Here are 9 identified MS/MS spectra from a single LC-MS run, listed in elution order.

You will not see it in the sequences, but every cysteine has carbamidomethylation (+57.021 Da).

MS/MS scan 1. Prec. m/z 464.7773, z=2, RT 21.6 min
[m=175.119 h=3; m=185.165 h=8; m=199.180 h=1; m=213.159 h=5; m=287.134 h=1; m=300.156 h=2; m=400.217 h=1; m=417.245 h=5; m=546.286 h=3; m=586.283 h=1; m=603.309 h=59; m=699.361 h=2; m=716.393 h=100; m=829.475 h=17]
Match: VAQ[Deamidated]LVIER [85%]
Modifications: deamidation on Q3 | Elemental formula: C41H73N11O13 | Theoretical neutral mass: 927.5389 Da | Error: +1.2 ppm | Bond coverage: 4 of 7
Explained peaks:
y1	175.12
y3	417.25
y7	829.48
b3	300.16
y2-17	287.13
y3-17	400.22

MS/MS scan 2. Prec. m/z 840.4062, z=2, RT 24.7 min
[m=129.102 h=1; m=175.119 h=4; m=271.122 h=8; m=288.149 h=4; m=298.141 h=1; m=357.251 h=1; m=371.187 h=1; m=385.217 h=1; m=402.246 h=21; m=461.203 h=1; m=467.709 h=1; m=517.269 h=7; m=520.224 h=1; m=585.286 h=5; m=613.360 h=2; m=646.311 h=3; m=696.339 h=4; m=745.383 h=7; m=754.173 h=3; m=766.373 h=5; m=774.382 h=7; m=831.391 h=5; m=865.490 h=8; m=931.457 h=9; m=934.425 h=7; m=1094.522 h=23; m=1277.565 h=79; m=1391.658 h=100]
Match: MRPAEYWVEDGAVR as its M+1 isotope [99%]
Modifications: none | Elemental formula: C74H111N21O22S | Theoretical neutral mass: 1677.7933 Da | Bond coverage: 9 of 13
Explained peaks:
y1	175.12
y4	402.25
y5	517.27
y6	646.31
y7	745.38
y8	931.46
y9	1094.52
y12	1391.66
y12(2+)	696.34
y13(2+)	774.38
b2	288.15
b5	585.29
b7	934.43
b7(2+)	467.71
b10	1277.57
y4-17	385.22
b2-17	271.12
p-17(2+)	831.39
internal-PAE	298.14
internal-PAEY	461.20

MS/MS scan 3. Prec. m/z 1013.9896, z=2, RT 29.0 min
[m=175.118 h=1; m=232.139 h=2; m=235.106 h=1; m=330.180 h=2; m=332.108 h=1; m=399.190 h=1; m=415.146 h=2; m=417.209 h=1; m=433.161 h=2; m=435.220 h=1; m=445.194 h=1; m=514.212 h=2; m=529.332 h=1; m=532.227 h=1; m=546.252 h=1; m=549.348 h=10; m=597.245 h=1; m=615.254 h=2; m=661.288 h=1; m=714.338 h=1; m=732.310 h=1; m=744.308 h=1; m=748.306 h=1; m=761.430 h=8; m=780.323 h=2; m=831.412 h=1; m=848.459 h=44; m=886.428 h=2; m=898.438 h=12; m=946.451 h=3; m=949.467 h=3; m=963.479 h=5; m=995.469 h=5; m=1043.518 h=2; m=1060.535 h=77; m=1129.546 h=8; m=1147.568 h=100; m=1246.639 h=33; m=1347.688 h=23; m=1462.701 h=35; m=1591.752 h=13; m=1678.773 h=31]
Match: FSISEDTVSPDSPDFVKR as its M+1 isotope [99%]
Modifications: none | Elemental formula: C89H136N22O32 | Theoretical neutral mass: 2024.9691 Da | Bond coverage: 13 of 17
Explained peaks:
y1	175.12
y4	549.35
y6	761.43
y7	848.46
y8	963.48
y9	1060.54
y10	1147.57
y11	1246.64
y12	1347.69
y13	1462.70
y14	1591.75
y15	1678.77
b2	235.11
b4	435.22
y8-17	946.45
y9-17	1043.52
y10-18	1129.55
b3-18	330.18
b4-18	417.21
b5-18	546.25
b6-18	661.29
internal-SED	332.11
internal-DSPD	415.15

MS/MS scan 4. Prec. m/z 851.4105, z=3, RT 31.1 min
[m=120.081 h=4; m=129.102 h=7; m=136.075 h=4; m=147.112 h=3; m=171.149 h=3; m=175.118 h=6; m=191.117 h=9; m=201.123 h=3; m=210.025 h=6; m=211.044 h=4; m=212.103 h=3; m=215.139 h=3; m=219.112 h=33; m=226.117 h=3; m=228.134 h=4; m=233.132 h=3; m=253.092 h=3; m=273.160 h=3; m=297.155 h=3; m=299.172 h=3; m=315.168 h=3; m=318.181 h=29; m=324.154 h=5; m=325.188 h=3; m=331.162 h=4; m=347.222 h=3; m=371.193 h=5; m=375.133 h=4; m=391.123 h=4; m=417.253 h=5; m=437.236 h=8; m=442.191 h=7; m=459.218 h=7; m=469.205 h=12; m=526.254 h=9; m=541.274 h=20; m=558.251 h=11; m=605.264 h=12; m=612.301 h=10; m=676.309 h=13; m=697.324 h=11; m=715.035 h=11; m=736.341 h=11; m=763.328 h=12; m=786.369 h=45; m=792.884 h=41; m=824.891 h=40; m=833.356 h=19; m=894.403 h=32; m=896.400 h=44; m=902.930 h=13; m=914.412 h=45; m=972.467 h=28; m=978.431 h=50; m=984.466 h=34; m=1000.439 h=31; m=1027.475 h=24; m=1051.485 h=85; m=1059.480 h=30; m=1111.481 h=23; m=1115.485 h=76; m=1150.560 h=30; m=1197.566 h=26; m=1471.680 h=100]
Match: AFVVQSDGVIGTYVHQSSAPEM[Oxidation]GR as its M+1 isotope [85%]; alternatively AFVVQ[Deamidated]SDGVIGTYVHQSSAPEM[Oxidation]GR [5%]
The 1 Da shift has two readings: isotope or deamidation.
Modifications: oxidation on M22 | Elemental formula: C110H171N31O37S | Theoretical neutral mass: 2550.2173 Da | Bond coverage: 11 of 23
Explained peaks, taking the likeliest candidate:
y1	175.12
y5	605.26
y6	676.31
y7	763.33
y9	978.43
y10	1115.49
y10(2+)	558.25
y15(2+)	824.89
y17(2+)	902.93
b2	219.11
b3	318.18
b4	417.25
y5-64	541.27
y8-17	833.36
y10-64	1051.49
y11-64	1150.56
y14-64	1471.68
y15-64(2+)	792.88
y20-17(2+)	1059.48
b8-18	786.37
a2	191.12
internal-VQS-18	297.16
internal-VQS	315.17
imm. F	120.08
imm. Y	136.08

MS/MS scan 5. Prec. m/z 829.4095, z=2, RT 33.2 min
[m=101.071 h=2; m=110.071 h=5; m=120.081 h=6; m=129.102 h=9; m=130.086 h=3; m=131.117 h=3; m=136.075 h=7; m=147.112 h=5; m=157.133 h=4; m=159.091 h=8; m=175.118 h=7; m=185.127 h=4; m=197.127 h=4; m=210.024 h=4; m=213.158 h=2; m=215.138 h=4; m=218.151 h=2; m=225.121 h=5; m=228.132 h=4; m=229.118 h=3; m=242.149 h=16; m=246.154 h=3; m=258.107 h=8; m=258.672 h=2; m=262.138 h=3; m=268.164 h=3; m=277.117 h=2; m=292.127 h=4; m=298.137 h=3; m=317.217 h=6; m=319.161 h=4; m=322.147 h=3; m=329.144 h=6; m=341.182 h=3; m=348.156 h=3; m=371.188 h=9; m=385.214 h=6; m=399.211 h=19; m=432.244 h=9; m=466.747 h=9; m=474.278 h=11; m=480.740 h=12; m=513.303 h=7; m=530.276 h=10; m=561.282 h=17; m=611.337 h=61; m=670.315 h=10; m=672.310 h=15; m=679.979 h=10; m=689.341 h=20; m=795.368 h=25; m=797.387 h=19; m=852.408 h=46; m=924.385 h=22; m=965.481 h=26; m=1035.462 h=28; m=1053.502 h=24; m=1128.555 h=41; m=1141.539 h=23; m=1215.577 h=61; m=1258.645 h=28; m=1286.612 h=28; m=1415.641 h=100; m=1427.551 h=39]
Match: IQEASYIYQELGDK as its M+1 isotope [99%]
Modifications: none | Elemental formula: C74H113N17O26 | Theoretical neutral mass: 1655.8043 Da | Bond coverage: 12 of 13
Explained peaks:
y1	147.11
y2	262.14
y3	319.16
y4	432.24
y5	561.28
y6	689.34
y7	852.41
y8	965.48
y9	1128.56
y10	1215.58
y11	1286.61
y12	1415.64
b2	242.15
b3	371.19
y1-18	129.10
y1-17	130.09
y6-17	672.31
b2-17	225.12
internal-QE	258.11
internal-YQ	292.13
internal-QEA	329.14
imm. Q	101.07
imm. Y	136.08

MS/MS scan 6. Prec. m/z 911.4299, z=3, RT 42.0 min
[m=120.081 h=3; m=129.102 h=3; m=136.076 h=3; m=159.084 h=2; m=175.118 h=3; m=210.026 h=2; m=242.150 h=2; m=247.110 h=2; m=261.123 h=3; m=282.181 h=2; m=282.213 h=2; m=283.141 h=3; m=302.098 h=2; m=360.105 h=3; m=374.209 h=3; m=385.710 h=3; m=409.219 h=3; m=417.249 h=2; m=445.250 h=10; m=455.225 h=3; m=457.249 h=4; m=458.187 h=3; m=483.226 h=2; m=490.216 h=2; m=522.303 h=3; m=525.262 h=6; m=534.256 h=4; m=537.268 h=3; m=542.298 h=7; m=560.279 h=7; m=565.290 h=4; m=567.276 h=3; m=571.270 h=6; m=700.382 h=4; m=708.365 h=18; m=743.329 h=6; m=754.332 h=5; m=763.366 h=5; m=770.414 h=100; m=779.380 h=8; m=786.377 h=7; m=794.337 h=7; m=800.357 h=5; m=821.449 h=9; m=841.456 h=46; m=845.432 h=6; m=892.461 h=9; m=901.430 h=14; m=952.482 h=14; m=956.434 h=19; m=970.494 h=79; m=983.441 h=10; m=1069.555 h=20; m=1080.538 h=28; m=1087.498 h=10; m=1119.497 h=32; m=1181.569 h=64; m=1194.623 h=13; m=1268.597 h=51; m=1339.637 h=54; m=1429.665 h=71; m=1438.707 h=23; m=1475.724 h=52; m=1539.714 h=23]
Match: AAADELAENAYLADDEVEAPLDQAAR as its M+1 isotope [90%]
Modifications: none | Elemental formula: C115H179N31O46 | Theoretical neutral mass: 2730.2620 Da | Bond coverage: 11 of 25
Explained peaks:
y1	175.12
y4	445.25
y5	560.28
y7	770.41
y7(2+)	385.71
y8	841.46
y9	970.49
y10	1069.56
b5	458.19
b6	571.27
b10	956.43
b11	1119.50
y9-18	952.48
y11-17	1181.57
internal-APL	282.18
internal-ADD	302.10
internal-DDE	360.11
internal-PLDQA	525.26
imm. Y	136.08

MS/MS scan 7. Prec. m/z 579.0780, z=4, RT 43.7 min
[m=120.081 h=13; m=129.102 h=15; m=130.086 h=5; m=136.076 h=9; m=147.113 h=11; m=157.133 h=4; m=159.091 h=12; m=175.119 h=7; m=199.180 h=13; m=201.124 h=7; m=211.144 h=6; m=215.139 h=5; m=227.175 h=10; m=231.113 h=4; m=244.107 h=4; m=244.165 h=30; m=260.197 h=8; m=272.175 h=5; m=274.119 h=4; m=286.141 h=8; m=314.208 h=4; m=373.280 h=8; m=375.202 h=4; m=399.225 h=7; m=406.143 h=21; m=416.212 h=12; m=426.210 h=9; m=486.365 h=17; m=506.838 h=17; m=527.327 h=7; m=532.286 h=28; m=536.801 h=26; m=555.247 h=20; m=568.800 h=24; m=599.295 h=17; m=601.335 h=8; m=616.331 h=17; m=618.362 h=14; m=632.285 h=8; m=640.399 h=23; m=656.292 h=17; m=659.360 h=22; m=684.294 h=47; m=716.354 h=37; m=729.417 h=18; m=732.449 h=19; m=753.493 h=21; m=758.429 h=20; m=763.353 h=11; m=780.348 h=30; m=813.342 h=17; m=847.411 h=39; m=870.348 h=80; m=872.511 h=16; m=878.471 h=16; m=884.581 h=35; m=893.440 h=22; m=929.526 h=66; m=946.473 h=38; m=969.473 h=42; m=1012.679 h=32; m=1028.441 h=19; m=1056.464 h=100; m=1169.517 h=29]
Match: EASREEEGWIIKDGIIIIIK as its M+1 isotope [90%]
Modifications: none | Elemental formula: C105H174N26O32 | Theoretical neutral mass: 2311.2787 Da | Bond coverage: 6 of 19
Explained peaks:
y1	147.11
y2	260.20
y3	373.28
y4	486.37
y8	884.58
y9	1012.68
y9(2+)	506.84
y1-18	129.10
y1-17	130.09
b4-18	426.21
b5-18	555.25
b6-18	684.29
b7-18	813.34
b10-18	1169.52
internal-DGI	286.14
internal-DGII	399.23
imm. W	159.09

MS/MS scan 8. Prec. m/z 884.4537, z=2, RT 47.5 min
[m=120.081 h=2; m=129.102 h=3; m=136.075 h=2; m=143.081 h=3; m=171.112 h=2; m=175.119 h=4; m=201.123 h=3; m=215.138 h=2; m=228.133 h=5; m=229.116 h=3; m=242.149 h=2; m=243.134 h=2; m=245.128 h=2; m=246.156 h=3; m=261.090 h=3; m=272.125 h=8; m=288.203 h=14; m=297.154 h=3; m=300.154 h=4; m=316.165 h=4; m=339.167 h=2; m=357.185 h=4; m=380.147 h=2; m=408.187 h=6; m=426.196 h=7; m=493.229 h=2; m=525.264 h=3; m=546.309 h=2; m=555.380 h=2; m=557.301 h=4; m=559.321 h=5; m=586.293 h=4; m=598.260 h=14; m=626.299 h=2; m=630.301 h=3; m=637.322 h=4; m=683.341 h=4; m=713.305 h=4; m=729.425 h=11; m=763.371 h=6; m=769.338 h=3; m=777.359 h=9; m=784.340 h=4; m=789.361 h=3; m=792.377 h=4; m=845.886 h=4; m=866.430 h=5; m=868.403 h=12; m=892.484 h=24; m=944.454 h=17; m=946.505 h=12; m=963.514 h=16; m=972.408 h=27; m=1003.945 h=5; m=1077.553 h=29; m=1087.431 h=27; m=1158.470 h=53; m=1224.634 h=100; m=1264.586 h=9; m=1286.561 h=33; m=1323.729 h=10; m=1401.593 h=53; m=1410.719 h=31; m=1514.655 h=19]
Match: EVQSVFNAYGIGVDLR as its M+1 isotope [99%]
Modifications: none | Elemental formula: C79H123N21O25 | Theoretical neutral mass: 1765.8999 Da | Bond coverage: 11 of 15
Explained peaks:
y1	175.12
y2	288.20
y5	559.32
y7	729.43
y8	892.48
y9	963.51
y10	1077.55
y11	1224.63
y12	1323.73
y13	1410.72
b2	229.12
y9-17	946.51
b3-18	339.17
b4-18	426.20
b5-18	525.26
a2	201.12
internal-GI	171.11
internal-VQ	228.13
internal-GVD	272.13
imm. F	120.08
imm. Y	136.08

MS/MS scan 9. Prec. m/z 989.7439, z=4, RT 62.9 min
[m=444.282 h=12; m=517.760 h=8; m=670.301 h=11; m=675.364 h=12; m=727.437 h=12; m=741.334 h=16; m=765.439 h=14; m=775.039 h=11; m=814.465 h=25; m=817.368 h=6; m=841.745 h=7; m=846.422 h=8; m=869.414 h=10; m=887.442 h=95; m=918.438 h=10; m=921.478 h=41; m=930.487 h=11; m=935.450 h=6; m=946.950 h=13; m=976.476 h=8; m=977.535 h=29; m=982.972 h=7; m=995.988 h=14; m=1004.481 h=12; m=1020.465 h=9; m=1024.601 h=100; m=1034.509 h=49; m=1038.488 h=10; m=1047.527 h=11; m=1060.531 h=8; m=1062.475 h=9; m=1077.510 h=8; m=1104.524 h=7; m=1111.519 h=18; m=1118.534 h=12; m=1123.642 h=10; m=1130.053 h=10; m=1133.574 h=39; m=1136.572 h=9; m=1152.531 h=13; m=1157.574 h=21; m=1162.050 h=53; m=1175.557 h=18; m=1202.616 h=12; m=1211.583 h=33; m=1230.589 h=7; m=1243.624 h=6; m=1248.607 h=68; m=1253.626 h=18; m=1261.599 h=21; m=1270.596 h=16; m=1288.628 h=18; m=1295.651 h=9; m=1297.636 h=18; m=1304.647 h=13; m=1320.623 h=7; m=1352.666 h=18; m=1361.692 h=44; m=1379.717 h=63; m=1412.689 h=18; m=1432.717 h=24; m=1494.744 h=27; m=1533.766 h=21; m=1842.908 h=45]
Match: VAIM[Oxidation]GVGGLGHLAIQFAHAMGCDVTAIDVFPDKEAEAK as its M+1 isotope [85%]
Modifications: oxidation on M4 | Elemental formula: C174H276N46O53S3 | Theoretical neutral mass: 3953.9478 Da | Bond coverage: 15 of 37
Explained peaks:
y6	675.36
y8	887.44
y9	1034.51
y9(2+)	517.76
y10	1133.57
y11	1248.61
y12	1361.69
y13	1432.72
y14	1533.77
y18(2+)	982.97
y21(2+)	1152.53
y23(2+)	1261.60
y31(3+)	1104.52
b9	814.47
b19(2+)	930.49
b23(2+)	1162.05
b23(3+)	775.04
b24(2+)	1211.58
b25(3+)	841.75
b26(2+)	1297.64
y11-18	1230.59
b19-18(2+)	921.48
b25-17(2+)	1253.63
b26-18(2+)	1288.63
internal-PDKEAE	670.30

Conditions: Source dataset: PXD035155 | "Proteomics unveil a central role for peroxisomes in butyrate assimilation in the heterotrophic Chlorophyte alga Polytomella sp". The sample comes from Polytomella sp. SAG 198.80. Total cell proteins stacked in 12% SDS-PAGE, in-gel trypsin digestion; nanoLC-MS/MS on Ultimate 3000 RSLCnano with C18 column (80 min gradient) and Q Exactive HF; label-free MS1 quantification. Recorded for this sample: strain: SAG 198.80; material: cells; medium: HBP medium with butyrate (1 gC/L); time: exponential growth phase. Proteins were digested with trypsin. The instrument was Q Exactive HF.